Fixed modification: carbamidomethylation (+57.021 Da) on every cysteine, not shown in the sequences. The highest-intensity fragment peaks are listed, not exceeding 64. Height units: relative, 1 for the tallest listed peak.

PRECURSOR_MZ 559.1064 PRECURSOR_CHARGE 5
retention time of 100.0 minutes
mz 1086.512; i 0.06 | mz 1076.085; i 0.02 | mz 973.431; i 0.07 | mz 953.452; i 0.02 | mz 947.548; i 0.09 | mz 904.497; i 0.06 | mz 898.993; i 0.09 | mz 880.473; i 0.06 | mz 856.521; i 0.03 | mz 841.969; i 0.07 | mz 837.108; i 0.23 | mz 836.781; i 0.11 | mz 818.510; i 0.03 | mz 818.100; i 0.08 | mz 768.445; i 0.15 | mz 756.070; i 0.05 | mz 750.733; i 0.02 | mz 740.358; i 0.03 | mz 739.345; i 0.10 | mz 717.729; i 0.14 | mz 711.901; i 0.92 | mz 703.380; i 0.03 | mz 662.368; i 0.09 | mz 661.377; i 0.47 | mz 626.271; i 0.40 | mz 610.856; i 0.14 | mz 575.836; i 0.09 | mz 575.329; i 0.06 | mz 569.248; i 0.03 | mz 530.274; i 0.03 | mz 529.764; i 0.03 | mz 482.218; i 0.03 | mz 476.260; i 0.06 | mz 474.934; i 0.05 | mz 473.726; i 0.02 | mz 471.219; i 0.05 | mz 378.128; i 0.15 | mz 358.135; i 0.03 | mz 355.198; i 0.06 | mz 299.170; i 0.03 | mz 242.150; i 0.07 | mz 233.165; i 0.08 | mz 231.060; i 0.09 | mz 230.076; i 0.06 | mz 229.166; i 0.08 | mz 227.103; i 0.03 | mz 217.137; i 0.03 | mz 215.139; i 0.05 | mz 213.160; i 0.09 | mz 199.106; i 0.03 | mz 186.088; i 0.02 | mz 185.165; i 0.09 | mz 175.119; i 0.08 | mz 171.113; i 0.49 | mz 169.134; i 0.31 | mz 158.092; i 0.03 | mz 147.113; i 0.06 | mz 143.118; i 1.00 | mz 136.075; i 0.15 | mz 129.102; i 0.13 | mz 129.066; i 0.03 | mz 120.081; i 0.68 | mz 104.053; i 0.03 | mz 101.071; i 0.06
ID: AVLGANDPEKNFLTTAIRPHGIFGPR (firm)
Cleavages seen: 14 of 25
Taxon: Homo sapiens
Observed mass: 2790.496 Da
Marked peaks: 101.07 internal GA-28, 120.08 immonium F, 129.07 internal GA, 143.12 a2, 158.09 y1-17, 171.11 b2, 175.12 y1, 185.17 internal VL-28, 186.09 internal AN, 199.11 internal PE-28, 213.16 internal VL, 215.14 internal LT, 227.10 internal PE, 230.08 internal ND, 242.15 internal LGA, 355.20 internal PEK, 358.14 internal GAND, 474.93 y13(3+), 476.26 y4, 575.33 y10(2+), 575.84 y10(2+)+i, 610.86 y11(2+), 661.38 y12(2+), 703.38 y13-17(2+), 711.90 y13(2+), 717.73 y19(3+), 756.07 y20(3+), 768.45 y14(2+), 836.78 y23(3+), 841.97 y15(2+), 880.47 y8, 898.99 y16(2+), 1076.09 y19(2+)

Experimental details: In terms of species, the sample is from Homo sapiens. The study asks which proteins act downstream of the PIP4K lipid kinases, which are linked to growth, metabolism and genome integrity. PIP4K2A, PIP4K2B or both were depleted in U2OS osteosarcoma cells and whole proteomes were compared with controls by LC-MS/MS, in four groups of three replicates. Sample details: strain: U2OS; material: cells. Enzyme: trypsin. Instrument = Q Exactive.